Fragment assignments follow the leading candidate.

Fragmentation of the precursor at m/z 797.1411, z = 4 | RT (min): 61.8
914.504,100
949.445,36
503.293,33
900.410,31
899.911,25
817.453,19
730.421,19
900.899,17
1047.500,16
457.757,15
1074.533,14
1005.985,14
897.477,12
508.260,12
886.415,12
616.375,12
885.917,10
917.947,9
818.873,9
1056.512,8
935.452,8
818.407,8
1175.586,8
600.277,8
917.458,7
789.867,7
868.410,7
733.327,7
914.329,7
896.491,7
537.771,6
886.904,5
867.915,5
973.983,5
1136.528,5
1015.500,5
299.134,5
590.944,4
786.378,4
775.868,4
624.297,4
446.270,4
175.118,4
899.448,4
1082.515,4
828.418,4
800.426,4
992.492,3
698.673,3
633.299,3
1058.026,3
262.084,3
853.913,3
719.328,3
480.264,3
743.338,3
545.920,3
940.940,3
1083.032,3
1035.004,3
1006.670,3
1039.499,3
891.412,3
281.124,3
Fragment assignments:
175.12 → y(1) +R
446.27 → y(4) +TGL
503.29 → y(5) +G
616.38 → y(6) +L
730.42 → y(7) +N
817.45 → y(8) +S
914.50 → y(9) +P
457.76 → y(9)++
1074.53 → y(10) +C(+57.02)
537.77 → y(10)++
1175.59 → y(11) +T
508.26 → b(4)
600.28 → b(9)++
733.33 → b(11)++ +EH
789.87 → b(12)++ +L
545.92 → b(13)+++ +G
899.91 → b(14)++ +Y
949.45 → b(15)++ +V
633.30 → b(15)+++
1005.99 → b(16)++ +L
1056.51 → b(17)++ +T
1136.53 → b(18)++ +C(+57.02)
800.43 → y(8)-NH3
896.49 → y(9)-H2O
897.48 → y(9)-NH3
940.94 → b(15)-NH3++
1047.50 → b(17)-H2O++
480.26 → a(4)
262.08 → internal TC(+57.02)
281.12 → internal PSN-H2O
299.13 → internal PSN
900.41 → b(14)++ isotope
Match: K(+114.04)AGHPFM(+15.99)WNEHLGYVLTC(+57.02)PSNLGTGLR 0.99
Molecular formula: C141H213N41O40S2
Theoretical neutral mass: 3184.5335 Da
Precursor error: +0.6 ppm
Matched intensity: 72%
Bond coverage: 16 of 26
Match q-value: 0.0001
Species: Mus musculus
Measured neutral mass: 3184.535 Da

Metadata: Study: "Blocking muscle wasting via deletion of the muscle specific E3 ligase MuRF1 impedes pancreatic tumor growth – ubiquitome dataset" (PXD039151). The biological material was derived from Mus musculus. Sample details: material: tibialis anterior muscle (pooled); extract: diGly (K-ε-GG) ubiquitin remnant peptide enrichment. The digest was prepared with trypsin. The mass spectrometer used was Orbitrap Fusion Lumos, with HCD as the fragmentation method.